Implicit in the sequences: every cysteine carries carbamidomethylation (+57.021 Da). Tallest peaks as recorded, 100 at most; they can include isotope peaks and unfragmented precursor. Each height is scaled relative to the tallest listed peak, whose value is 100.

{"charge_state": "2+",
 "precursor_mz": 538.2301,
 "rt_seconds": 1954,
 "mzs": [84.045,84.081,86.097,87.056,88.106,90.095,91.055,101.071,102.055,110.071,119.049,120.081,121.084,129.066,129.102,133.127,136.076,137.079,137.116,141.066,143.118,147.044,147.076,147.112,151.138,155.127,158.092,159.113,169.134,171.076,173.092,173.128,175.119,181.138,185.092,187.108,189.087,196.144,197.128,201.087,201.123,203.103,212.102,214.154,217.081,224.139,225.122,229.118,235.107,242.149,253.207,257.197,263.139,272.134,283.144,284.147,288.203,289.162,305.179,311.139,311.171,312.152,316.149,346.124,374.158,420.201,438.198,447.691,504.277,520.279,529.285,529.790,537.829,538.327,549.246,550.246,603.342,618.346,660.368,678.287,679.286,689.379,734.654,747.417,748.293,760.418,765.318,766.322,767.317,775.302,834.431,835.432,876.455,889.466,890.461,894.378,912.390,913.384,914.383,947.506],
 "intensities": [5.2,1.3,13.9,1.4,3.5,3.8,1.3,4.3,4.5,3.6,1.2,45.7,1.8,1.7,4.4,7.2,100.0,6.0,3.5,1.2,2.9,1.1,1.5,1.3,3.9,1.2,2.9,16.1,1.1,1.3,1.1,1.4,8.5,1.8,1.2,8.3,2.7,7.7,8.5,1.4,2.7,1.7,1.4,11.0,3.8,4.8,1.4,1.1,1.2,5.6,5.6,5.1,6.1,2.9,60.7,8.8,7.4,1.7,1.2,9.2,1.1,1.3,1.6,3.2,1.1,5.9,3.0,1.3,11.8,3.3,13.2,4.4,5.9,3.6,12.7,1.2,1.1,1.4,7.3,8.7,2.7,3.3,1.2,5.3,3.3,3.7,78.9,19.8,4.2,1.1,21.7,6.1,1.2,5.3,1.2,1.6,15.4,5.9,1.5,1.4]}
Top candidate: YFSEEMNR
Estimated probability: 99%
Modifications: none | Formula: C46H66N12O16S | Monoisotopic mass: 1074.4440 Da | Precursor error: +1.5 ppm | Cleavages seen: 7 of 7 | Protein: Plectin (PLEC, Q15149) | Taxon: Homo sapiens | Stretches of unproven order: none
Fragment matches: 136.08 is Imm-Y, 765.32 is y6, 283.14 is a2, 120.08 is Imm-F, 766.32 is y6 13C, 912.39 is y7, 549.25 is y4, 311.14 is b2, 284.15 is a2 13C, 678.29 is y5, 175.12 is y1, 137.08 is Imm-Y 13C, 420.20 is y3, 84.05 is Imm-E-H2O, 102.06 is Imm-E, 217.08 is internal SE, 748.29 is y6-NH3, 346.12 is internal SEE, 272.13 is y2-NH3, 158.09 is y1-NH3, 189.09 is internal SE-CO, 679.29 is y5 13C, 121.08 is Imm-F 13C, 289.16 is y2, 894.38 is y7-H2O, 87.06 is Imm-N, 447.69 is y7-H2O²⁺, 550.25 is y4 13C, 235.11 is internal FS, 374.16 is y6-H2O²⁺

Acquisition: Source species: Homo sapiens. Fragmentation used: HCD.